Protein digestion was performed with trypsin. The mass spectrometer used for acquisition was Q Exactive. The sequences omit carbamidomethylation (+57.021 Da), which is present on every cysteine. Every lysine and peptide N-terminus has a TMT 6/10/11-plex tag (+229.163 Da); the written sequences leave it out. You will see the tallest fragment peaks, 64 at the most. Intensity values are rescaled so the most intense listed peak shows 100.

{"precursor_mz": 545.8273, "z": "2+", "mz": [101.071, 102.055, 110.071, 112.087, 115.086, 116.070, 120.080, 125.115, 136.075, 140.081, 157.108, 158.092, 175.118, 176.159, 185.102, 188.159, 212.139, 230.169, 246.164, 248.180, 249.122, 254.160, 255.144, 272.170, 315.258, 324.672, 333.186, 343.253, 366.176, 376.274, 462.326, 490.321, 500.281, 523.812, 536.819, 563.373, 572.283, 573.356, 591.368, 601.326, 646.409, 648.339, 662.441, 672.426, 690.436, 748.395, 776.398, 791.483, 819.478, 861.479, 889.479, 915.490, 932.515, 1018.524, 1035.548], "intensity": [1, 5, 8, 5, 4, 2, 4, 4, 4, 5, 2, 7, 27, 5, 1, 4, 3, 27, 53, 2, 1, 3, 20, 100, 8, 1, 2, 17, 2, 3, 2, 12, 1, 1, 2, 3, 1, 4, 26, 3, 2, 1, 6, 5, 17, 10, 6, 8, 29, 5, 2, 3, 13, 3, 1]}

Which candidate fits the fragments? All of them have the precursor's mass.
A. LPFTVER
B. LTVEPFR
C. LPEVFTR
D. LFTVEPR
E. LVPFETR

Candidate D: LFTVEPR.

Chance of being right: 0.99
Marked peaks:
102.055 imm E
112.087 imm R-NH3
120.080 imm F
157.108 y1-H2O
158.092 y1-NH3
175.118 y1
230.169 tag ion
249.122 int. FT
254.160 y2-H2O
255.144 y2-NH3
272.170 y2
315.258 a1
343.253 b1
462.326 a2
490.321 b2
500.281 y4
536.819 prec-H2O++
563.373 a3
573.356 b3-H2O
591.368 b3
601.326 y5
662.441 a4
672.426 b4-H2O
690.436 b4
748.395 y6
791.483 a5
819.478 b5